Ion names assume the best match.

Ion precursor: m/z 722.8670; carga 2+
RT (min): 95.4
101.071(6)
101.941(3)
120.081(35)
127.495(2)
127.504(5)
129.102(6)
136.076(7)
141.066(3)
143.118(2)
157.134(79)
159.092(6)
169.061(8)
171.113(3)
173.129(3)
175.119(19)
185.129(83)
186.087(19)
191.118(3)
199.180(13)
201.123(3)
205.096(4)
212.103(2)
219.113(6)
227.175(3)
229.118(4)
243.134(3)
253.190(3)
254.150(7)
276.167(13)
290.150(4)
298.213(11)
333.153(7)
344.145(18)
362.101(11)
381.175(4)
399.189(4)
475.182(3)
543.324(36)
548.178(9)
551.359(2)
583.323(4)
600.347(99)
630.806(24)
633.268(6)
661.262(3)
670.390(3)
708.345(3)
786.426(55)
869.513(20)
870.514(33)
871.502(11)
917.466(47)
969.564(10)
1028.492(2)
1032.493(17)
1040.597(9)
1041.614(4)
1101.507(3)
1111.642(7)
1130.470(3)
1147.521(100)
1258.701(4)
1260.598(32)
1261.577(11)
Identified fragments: 175.119 y1 +R | 276.167 y2 +T | 543.324 y5 +PGL | 600.347 y6 +G | 786.426 y7 +W | 917.466 y8 +M | 1032.493 y9 +D | 1147.521 y10 +N[Deamidated] | 1260.598 y11 +L | 630.806 y11²⁺ | 185.129 b2 +AL | 298.213 b3 +L | 583.323 y6-NH3 | 157.134 a2 | 143.118 int. GL-CO | 171.113 int. GL | 199.180 int. LL-CO | 201.123 int. LN[Deamidated]-CO | 212.103 int. GPG | 227.175 int. LL | 229.118 int. LN[Deamidated] | 344.145 int. LN[Deamidated]D | 362.101 int. N[Deamidated]DM | 548.178 int. N[Deamidated]DMW | 159.092 Imm-W
ID: ALLN[Deamidated]DMWGPGLTR (firm, 99%)
Mods: deamidation on N4 | Molecular formula: C64H101N17O19S | Theoretical neutral mass: 1443.7180 Da | Explained intensity: 71% | Cleavages seen: 9 of 12 | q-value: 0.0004 | Protein: Enterobactin synthase component B (entB, P0ADI5) | Position in protein: 89-101 | Species: Escherichia coli | Precursor neutral mass: 1443.719 Da

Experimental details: Source organism: Escherichia coli. SDT lysis at 95 °C, FASP tryptic digestion; 400 ng peptides on a C18 precolumn and 50 cm PepMap C18 EASY-Spray column, 140 min gradient, Q Exactive Plus, MS1 resolution 70,000. Sample details: strain: K-12; material: cell pellet; medium: M9 minimal medium with glucose. Proteins were digested with trypsin. Spectra were acquired by HCD fragmentation; the instrument was Q Exactive Plus.